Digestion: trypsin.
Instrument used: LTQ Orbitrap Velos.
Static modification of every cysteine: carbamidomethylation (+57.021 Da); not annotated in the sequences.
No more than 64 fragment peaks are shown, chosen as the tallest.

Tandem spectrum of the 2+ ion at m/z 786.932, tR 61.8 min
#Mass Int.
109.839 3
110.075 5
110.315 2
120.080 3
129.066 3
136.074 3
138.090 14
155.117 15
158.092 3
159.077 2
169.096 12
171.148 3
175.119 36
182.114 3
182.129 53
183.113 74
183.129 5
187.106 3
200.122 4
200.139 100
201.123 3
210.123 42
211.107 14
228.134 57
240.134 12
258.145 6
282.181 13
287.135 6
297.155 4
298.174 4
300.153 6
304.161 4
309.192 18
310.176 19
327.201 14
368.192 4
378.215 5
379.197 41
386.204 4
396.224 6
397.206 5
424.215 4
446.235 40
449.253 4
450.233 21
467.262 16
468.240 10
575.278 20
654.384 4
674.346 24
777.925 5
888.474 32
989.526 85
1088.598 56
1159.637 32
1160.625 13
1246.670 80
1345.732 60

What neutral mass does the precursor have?
Neutral mass: 1571.849 Da; formula: (m/z − 1.00728) × 2.

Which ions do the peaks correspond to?
175.119 y(1)+ +R; 304.161 y(2)+ +E; 446.235 y(4)+ +AA; 575.278 y(5)+ +E; 674.346 y(6)+ +V; 888.474 y(8)+ +TL; 989.526 y(9)+ +T; 1088.598 y(10)+ +V; 1159.637 y(11)+ +A; 1246.670 y(12)+ +S; 1345.732 y(13)+ +V; 228.134 b(2)+ +QV; 327.201 b(3)+ +V; 158.092 y(1)-NH3+; 287.135 y(2)-NH3+; 210.123 b(2)-H2O+; 211.107 b(2)-NH3+; 309.192 b(3)-H2O+; 310.176 b(3)-NH3+; 396.224 b(4)-H2O+; 397.206 b(4)-NH3+; 467.262 b(5)-H2O+; 468.240 b(5)-NH3+; 200.139 a(2)+; 777.925 parent-H2O++; 159.077 int(SA); 169.096 int(VS-H2O); 183.113 int(VT-H2O); 187.106 int(VS); 201.123 int(VT); 240.134 int(VSA-H2O); 258.145 int(VSA); 300.153 int(VEA)

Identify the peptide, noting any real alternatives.
1. QVVSAVTTLVEAAER - 0.99